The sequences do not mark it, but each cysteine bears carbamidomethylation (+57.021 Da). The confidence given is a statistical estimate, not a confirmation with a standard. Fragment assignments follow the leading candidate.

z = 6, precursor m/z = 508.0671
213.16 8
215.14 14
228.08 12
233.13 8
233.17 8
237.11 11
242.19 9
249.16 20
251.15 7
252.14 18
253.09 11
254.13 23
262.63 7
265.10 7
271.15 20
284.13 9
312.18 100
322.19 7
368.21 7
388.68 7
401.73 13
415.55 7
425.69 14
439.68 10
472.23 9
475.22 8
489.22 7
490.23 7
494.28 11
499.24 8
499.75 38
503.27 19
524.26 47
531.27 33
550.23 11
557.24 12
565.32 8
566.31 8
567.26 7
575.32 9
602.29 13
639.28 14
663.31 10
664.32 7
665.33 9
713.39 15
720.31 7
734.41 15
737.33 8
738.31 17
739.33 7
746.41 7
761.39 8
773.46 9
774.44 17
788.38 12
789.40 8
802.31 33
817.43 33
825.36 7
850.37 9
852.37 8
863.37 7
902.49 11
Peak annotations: 312.18 = y2+ | 524.26 = y4+ | 531.27 = b4+ | 254.13 = b2-NH3+ | 271.15 = b2+ | 503.27 = a4+ | 639.28 = y5+ | 557.24 = y9++ | 368.21 = b3+ | 262.63 = y4++ | 863.37 = y7+ | 388.68 = y6++
Plausible peptides:
* NRPYYGDLHNM(ox)GHVFISYSHDPDHR, probable, 90%
Modifications: oxidation on M11 | Formula: C134H187N41O40S | Intensity explained: 33% | Bond coverage: 9 of 24

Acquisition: Taxonomy: Bombyx mori. Sample conditions: material: whole animal; time: pupa, day 3 post-pupation; stage: pupa. Proteins were proteolysed with trypsin. Instrument: Orbitrap Exploris 480 (fragmentation by HCD).